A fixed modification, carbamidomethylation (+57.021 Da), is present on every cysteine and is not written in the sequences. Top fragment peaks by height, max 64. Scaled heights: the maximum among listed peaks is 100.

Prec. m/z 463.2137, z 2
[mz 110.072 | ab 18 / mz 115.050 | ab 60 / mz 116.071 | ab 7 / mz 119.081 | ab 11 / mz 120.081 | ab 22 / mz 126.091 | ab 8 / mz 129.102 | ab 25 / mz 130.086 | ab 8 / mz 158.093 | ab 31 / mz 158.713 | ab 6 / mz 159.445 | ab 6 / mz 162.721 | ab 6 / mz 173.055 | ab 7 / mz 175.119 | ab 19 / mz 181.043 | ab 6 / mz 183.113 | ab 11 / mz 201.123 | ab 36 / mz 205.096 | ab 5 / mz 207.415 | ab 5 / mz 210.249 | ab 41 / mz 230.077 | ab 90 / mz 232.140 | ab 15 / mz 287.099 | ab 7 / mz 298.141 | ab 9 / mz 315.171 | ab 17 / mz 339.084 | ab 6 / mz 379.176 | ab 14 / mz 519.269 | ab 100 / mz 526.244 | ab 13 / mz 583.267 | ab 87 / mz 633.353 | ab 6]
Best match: GGDLGFM(ox)GR, very strong
Mods: oxidation on M7
Elemental formula: C38H60N12O13S
Calculated monoisotopic mass: 924.4124 Da
Mass error: +0.5 ppm
Share of listed intensity explained: 66%
Bond coverage: 7 of 8
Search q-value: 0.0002
Source protein: Periplasmic chaperone PpiD (H16_A1499, Q0KBJ0)
Position in protein: 329-337
Taxon: Cupriavidus necator
Precursor neutral mass: 924.413 Da
Residues whose order the peaks leave open: none
Assignments: y5-CH4SO = 519.269, b3 = 230.077, y5 = 583.267, b2 = 115.050, y1-NH3 = 158.093, imm. F = 120.081, y1 = 175.119, y2 = 232.140, y3 = 379.176, y4 = 526.244, internal-GD = 173.055, internal-GF = 205.096

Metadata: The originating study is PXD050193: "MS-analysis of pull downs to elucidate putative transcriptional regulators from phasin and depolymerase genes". Origin (species): Cupriavidus necator H16. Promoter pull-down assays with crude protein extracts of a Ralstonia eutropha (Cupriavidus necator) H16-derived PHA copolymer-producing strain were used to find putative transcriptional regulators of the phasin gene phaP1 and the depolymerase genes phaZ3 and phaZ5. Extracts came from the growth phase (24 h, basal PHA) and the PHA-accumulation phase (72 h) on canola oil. The sample: strain: Re2058/pCB113 (derived from H16); material: promoter pull-down eluate from crude protein extract; medium: mineral salts medium with canola oil and urea; treatment: promoter DNA pull-down. The peptides come from proteins digested with trypsin. The data come from Q Exactive HF. Fragments with a clear isotope pattern were recalculated as singly charged ions.